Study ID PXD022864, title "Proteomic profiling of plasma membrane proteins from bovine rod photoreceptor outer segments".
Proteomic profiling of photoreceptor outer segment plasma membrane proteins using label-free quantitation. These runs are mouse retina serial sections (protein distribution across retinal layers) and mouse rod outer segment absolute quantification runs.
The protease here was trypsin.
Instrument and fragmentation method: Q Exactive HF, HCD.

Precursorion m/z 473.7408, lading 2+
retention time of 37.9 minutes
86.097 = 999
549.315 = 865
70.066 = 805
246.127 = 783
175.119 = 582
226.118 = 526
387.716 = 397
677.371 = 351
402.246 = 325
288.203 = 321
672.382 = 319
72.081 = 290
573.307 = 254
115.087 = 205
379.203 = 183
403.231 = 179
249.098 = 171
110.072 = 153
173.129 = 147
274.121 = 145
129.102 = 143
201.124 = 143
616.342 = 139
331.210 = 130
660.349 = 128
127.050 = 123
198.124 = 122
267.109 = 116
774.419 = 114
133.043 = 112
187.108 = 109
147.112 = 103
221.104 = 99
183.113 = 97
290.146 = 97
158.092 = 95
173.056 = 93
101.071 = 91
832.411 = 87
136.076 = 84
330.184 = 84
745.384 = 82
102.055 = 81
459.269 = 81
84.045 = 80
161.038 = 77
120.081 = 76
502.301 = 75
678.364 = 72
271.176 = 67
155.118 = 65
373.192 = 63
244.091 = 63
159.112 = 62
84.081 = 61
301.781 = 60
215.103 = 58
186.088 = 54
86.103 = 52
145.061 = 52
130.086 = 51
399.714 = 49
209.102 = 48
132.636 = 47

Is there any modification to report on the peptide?
No modification to report.

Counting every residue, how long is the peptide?
Its length is 9 residues.

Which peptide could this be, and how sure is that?
GDPQFAGVR (99%)

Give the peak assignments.
70.066 [immonium P], 72.081 [immonium V], 84.045 [immonium Q-NH3], 101.071 [immonium Q], 120.081 [immonium F], 145.061 [a2], 158.092 [y1-NH3], 173.056 [b2], 175.119 [y1], 331.210 [y3], 379.203 [y7-NH3++], 387.716 [y7++], 402.246 [y4], 549.315 [y5], 660.349 [y6-NH3], 677.371 [y6], 774.419 [y7]

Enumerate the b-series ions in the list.
b2.